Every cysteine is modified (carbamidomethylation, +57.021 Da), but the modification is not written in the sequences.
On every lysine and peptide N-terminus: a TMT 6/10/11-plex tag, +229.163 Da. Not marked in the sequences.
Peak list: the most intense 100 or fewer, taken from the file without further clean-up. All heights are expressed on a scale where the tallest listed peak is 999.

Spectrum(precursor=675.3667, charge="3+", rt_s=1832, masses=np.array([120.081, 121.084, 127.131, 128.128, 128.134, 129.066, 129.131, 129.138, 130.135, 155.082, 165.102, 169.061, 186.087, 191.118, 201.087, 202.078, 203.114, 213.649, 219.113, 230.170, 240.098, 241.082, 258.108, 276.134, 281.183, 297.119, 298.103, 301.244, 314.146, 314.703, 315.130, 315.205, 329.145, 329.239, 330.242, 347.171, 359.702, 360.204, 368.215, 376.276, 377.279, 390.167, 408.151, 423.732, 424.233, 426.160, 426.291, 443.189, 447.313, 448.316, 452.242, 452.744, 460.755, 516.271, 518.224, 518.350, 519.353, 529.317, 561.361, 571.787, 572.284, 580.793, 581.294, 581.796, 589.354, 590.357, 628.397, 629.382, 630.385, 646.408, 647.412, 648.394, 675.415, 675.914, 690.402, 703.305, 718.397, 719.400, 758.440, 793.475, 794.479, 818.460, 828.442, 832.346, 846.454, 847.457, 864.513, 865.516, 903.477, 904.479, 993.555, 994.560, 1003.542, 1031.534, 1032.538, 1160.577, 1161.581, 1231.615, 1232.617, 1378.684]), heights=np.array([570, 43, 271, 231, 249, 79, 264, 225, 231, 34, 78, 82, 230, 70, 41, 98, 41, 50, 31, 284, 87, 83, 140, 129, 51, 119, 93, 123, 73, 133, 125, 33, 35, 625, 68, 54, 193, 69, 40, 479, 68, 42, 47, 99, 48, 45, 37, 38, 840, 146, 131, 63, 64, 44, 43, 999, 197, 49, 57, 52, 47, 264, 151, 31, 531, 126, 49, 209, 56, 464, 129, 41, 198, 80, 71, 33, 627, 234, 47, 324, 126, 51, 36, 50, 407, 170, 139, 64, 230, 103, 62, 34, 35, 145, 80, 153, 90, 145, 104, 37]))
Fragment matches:
518.350 → y3
447.313 → y2
718.397 → b4
329.239 → b1
120.081 → immonium F
589.354 → b3
376.276 → y1
646.408 → y4
846.454 → b5
793.475 → y5
230.170 → cleaved tag
127.131 → tag reporter
129.131 → tag reporter
128.134 → tag reporter
719.400 → b4 13C
128.128 → tag reporter
130.135 → tag reporter
903.477 → b6
186.087 → internal QG
129.138 → tag reporter
629.382 → y4-NH3
519.353 → y3 13C
847.457 → b5 13C
1160.577 → b8
448.316 → y2 13C
1031.534 → b7
1231.615 → b9
258.108 → internal EQ
864.513 → y6
647.412 → y4 13C
276.134 → internal FQ
590.357 → b3 13C
794.479 → y5 13C
315.130 → internal EQG
301.244 → a1
297.119 → internal EQG-H2O
1232.617 → b9 13C
904.479 → b6 13C
1161.581 → b8 13C
240.098 → internal EQ-H2O
1032.538 → b7 13C
314.146 → internal QGQ
690.402 → a4
191.118 → internal AF-CO
377.279 → y1 13C
330.242 → b1 13C
865.516 → y6 13C
993.555 → y7
561.361 → a3
630.385 → y4-NH3 13C
347.171 → internal AFQ
818.460 → a5
628.397 → y4-H2O
518.224 → internal PYEQ
121.084 → immonium F 13C
390.167 → internal PYE
201.087 → internal EA
443.189 → internal EQGQ
426.291 → b2
1378.684 → b10
828.442 → b5-H2O
1003.542 → a7
329.145 → internal QEA
994.560 → y7 13C
703.305 → internal PYEQGQ
219.113 → internal AF
Ranking:
- VPYEQGQEAFQAAK (confidence 99%)
Mods: only the fixed ones
Chemical formula: C86[13C]8H144N20[15N]2O27
Calculated mass: 2023.0780 Da
Precursor error: +0.1 ppm
Cleavages seen: 13 of 13
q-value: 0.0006
Measured neutral mass: 2023.078 Da
Order taken from the database: none

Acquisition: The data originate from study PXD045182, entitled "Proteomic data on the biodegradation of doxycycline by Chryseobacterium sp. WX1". The sample was prepared from Chryseobacterium sp. P567. The digesting enzyme was trypsin. Instrument: Orbitrap Exploris 480 (fragmentation by HCD).